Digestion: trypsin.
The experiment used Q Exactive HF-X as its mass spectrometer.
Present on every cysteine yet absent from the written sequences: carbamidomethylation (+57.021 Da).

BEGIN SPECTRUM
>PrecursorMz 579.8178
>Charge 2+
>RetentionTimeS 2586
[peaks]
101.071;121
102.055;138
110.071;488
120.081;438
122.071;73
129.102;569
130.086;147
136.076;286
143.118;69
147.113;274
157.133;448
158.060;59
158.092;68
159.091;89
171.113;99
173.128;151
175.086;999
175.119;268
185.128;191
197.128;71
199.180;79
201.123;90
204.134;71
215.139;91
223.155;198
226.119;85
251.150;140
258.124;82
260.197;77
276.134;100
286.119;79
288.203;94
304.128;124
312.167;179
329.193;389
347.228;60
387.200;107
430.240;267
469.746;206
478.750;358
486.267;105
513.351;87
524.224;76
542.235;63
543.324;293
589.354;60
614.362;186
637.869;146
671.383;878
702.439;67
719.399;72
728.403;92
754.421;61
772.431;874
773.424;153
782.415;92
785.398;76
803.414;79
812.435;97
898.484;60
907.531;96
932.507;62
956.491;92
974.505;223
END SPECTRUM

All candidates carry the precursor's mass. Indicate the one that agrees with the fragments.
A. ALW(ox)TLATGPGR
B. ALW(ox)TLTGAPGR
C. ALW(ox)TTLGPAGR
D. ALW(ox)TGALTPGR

Best fit: D
Looking at matched b and y ions, we get 8 for A, 7 for B, 6 for C and 10 for D.

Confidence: 0.90
Fragment annotation: 175.119 is y1+, 329.193 is y3+, 430.240 is y4+, 543.324 is y5+, 614.362 is y6+, 671.383 is y7+, 772.431 is y8+, 974.505 is y9+, 185.128 is b2+, 387.200 is b3+, 158.092 is y1-NH3+, 312.167 is y3-NH3+, 754.421 is y8-H2O+, 956.491 is y9-H2O+, 478.750 is y9-H2O++, 812.435 is b8-H2O+, 157.133 is a2+, 197.128 is LT-H2O internal, 215.139 is LT internal, 276.134 is W(ox)T-CO internal, 286.119 is W(ox)T-H2O internal, 304.128 is W(ox)T internal, 159.091 is imm. W